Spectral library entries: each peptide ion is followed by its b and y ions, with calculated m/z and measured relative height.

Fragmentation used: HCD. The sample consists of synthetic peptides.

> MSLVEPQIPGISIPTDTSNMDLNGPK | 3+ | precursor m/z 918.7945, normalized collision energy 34
mass_to_charge=147.113, i=8, label=y1
mass_to_charge=219.080, i=8, label=b2
mass_to_charge=244.166, i=5, label=y2
mass_to_charge=301.187, i=7, label=y3
mass_to_charge=332.164, i=20, label=b3
mass_to_charge=415.230, i=14, label=y4
mass_to_charge=431.232, i=9, label=b4
mass_to_charge=528.314, i=19, label=y5
mass_to_charge=560.275, i=11, label=b5
mass_to_charge=643.341, i=11, label=y6
mass_to_charge=695.319, i=20, label=y13 2+
mass_to_charge=774.381, i=10, label=y7
mass_to_charge=785.386, i=13, label=b7
mass_to_charge=888.424, i=15, label=y8
mass_to_charge=898.470, i=28, label=b8
mass_to_charge=975.456, i=16, label=y9
mass_to_charge=1076.504, i=17, label=y10
mass_to_charge=1191.531, i=23, label=y11
mass_to_charge=1292.579, i=24, label=y12
mass_to_charge=1389.631, i=100, label=y13
mass_to_charge=1589.748, i=7, label=y15

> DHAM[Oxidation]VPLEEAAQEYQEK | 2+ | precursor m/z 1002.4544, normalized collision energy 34
mass_to_charge=147.113, i=28, label=y1
mass_to_charge=253.093, i=25, label=b2
mass_to_charge=324.130, i=19, label=b3
mass_to_charge=471.166, i=32, label=b4
mass_to_charge=567.277, i=19, label=y4
mass_to_charge=570.234, i=15, label=b5
mass_to_charge=824.378, i=100, label=y6
mass_to_charge=840.893, i=13, label=y14 2+
mass_to_charge=1434.675, i=25, label=y12

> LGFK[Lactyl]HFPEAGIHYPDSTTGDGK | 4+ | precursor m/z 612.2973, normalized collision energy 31
mass_to_charge=147.113, i=12, label=y1
mass_to_charge=171.113, i=20, label=b2
mass_to_charge=204.134, i=26, label=y2
mass_to_charge=318.181, i=1, label=b3
mass_to_charge=328.182, i=13, label=b5 2+
mass_to_charge=333.159, i=1, label=y7 2+
mass_to_charge=376.183, i=4, label=y4
mass_to_charge=401.716, i=5, label=b6 2+
mass_to_charge=439.199, i=24, label=y9 2+
mass_to_charge=469.579, i=1, label=b12 3+
mass_to_charge=477.230, i=6, label=y5
mass_to_charge=520.730, i=1, label=y10 2+
mass_to_charge=523.933, i=7, label=b13 3+
mass_to_charge=548.922, i=4, label=y16 3+
mass_to_charge=578.278, i=3, label=y6
mass_to_charge=578.793, i=4, label=b10 2+
mass_to_charge=589.260, i=7, label=y11 2+
mass_to_charge=635.335, i=2, label=b11 2+
mass_to_charge=643.631, i=1, label=y18 3+
mass_to_charge=645.802, i=2, label=y12 2+
mass_to_charge=655.356, i=15, label=b5
mass_to_charge=665.310, i=7, label=y7
mass_to_charge=703.864, i=9, label=b12 2+
mass_to_charge=709.831, i=3, label=y14 2+
mass_to_charge=710.336, i=3, label=y19 3+
mass_to_charge=767.359, i=3, label=b21 3+
mass_to_charge=774.352, i=1, label=y15 2+
mass_to_charge=778.366, i=20, label=y21 3+
mass_to_charge=785.396, i=100, label=b13 2+
mass_to_charge=802.425, i=7, label=b6
mass_to_charge=822.879, i=29, label=y16 2+
mass_to_charge=877.390, i=32, label=y9
mass_to_charge=896.413, i=7, label=y17 2+
mass_to_charge=985.476, i=1, label=b17 2+
mass_to_charge=1028.520, i=1, label=b8
mass_to_charge=1040.453, i=9, label=y10
mass_to_charge=1065.000, i=1, label=y19 2+
mass_to_charge=1156.579, i=5, label=b10
mass_to_charge=1177.512, i=6, label=y11
mass_to_charge=1269.663, i=3, label=b11
mass_to_charge=1644.750, i=1, label=y16